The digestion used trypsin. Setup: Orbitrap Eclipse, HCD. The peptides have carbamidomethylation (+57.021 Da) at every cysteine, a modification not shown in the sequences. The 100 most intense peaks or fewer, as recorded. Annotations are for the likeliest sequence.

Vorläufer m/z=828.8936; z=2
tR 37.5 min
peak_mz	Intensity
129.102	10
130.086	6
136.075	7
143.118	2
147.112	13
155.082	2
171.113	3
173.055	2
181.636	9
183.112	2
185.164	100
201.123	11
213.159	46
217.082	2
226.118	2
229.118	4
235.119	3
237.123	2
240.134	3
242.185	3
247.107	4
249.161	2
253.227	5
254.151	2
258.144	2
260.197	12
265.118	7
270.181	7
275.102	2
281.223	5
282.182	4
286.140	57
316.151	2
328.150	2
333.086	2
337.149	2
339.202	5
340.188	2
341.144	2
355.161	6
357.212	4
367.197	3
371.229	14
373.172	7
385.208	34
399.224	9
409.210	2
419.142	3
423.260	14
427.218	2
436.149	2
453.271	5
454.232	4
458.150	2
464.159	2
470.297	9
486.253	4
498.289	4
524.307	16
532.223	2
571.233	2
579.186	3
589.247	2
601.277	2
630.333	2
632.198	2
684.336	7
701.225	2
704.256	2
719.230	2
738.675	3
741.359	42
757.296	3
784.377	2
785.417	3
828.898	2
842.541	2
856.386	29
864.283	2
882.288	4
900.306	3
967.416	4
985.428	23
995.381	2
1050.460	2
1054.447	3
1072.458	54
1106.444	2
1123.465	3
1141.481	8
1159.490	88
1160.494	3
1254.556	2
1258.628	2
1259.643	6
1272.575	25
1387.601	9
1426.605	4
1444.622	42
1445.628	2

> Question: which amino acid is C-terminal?
K, that is, lysine.

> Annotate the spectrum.
  147.112 y1+
  260.197 y2+
  423.260 y3+
  524.307 y4+
  684.336 y5+
  741.359 y6+
  856.386 y7+
  985.428 y8+
  1072.458 y9+
  1159.490 y10+
  1272.575 y11+
  1387.601 y12+
  1444.622 y13+
  213.159 b2+
  270.181 b3+
  385.208 b4+
  498.289 b5+
  129.102 y1-H2O+
  130.086 y1-NH3+
  967.416 y8-H2O+
  1054.447 y9-H2O+
  1141.481 y10-H2O+
  1254.556 y11-H2O+
  1426.605 y13-H2O+
  367.197 b4-H2O+
  185.164 a2+
  242.185 a3+
  357.212 a4+
  470.297 a5+
  143.118 internal LG-CO
  171.113 internal LG
  173.055 internal GD
  183.112 internal LS-H2O
  201.123 internal LS
  217.082 internal SE
  229.118 internal DL
  237.123 internal TY-CO
  247.107 internal TY-H2O
  265.118 internal TY
  286.140 internal LGD
  316.151 internal DLS
  333.086 internal DGC
  373.172 internal GDLS
  399.224 internal LGDL
  419.142 internal SSED
  136.075 immonium Y
  1160.494 y10+ isotope
  1445.628 y13+ isotope

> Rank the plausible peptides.
VLGDLSSEDGCTYLK, confident

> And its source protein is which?
Methylcrotonoyl-CoA carboxylase subunit alpha, mitochondrial (Mccc1, Q99MR8), residues 581 to 595.

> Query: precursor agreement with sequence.
Referenced to the computed m/z of 828.8929, the error is +0.8 ppm.